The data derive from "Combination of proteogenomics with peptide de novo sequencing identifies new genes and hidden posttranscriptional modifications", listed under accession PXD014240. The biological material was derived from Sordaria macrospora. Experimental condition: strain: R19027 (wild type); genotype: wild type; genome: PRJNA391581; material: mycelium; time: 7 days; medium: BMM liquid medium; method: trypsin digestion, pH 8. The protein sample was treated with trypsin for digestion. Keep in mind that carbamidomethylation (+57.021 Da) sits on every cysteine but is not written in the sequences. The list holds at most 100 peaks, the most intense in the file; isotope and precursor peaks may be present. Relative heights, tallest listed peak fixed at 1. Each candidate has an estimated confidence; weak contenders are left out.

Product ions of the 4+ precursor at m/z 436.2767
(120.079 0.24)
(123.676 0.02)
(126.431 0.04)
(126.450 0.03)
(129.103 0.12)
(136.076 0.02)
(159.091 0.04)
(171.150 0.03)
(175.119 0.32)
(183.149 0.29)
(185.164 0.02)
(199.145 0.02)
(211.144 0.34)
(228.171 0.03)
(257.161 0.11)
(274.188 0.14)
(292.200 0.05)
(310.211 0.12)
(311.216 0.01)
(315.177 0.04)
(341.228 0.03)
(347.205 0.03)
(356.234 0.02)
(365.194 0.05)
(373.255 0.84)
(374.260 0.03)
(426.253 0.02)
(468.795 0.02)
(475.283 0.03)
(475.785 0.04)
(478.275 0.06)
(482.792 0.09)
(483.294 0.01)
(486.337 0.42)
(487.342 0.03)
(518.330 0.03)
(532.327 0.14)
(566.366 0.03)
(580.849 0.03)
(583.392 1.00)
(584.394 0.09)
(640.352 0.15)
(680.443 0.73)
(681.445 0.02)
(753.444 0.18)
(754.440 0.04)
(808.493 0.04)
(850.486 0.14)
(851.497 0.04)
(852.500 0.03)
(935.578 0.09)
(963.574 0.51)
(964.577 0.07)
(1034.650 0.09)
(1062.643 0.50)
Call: FKINHLPLVPPIVVR
ID confidence: 98%
Alternative assignments: none close
Molecular formula: C85H140N22O17 | Calculated monoisotopic mass: 1741.0767 Da | Explained intensity: 88% | Backbone bonds with an ion: 10 of 14 | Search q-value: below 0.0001 | From protein: Phenylacetyl-CoA ligase (SMACR_01356, A0A8S8ZUW7) | Organism: Sordaria macrospora | Observed mass: 1741.078 Da
Peak assignments: imm(F) at 120.079, int. VV-CO at 171.150, y1+ at 175.119, int. LP-CO at 183.149, int. VV at 199.145, int. LP at 211.144, y2-NH3+ at 257.161, y2+ at 274.188, y5++ at 292.200, int. PLV at 310.211, int. PLV iso1 at 311.216, int. INH at 365.194, y3+ at 373.255, y3+ iso1 at 374.260, int. INHL at 478.275, y4+ at 486.337, y4+ iso1 at 487.342, y5-NH3+ at 566.366, y5+ at 583.392, y5+ iso1 at 584.394, b5+ at 640.352, y6+ at 680.443, y6+ iso1 at 681.445, b6+ at 753.444, b6+ iso1 at 754.440, b7+ at 850.486, a8+ at 935.578, b8+ at 963.574, b8+ iso1 at 964.577, a9+ at 1034.650, b9+ at 1062.643